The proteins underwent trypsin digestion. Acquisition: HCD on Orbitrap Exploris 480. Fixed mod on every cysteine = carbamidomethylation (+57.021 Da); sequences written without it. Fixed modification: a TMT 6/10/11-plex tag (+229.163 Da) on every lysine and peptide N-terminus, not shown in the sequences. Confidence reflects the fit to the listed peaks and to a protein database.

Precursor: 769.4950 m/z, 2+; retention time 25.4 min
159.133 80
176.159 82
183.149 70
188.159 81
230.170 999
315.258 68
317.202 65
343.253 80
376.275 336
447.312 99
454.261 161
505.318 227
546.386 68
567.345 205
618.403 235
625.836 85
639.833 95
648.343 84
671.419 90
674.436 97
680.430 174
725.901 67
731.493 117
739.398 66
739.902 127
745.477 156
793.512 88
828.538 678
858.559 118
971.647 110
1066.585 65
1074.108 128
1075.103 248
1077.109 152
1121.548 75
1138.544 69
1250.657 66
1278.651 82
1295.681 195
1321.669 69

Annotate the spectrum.
y1 +K at 376.275; y2 +A at 447.312; y3 +V at 546.386; y4 +Q at 674.436; y5 +A at 745.477; y6 +I at 858.559; y7 +I at 971.647; b1 +S at 317.202; b2 +H at 454.261; b3 +L at 567.345; b4 +I at 680.430; b5 +I at 793.512; cleaved tag at 230.170

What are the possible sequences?
SHLIIAQVAK
Confidence: 0.99
Other contenders: none close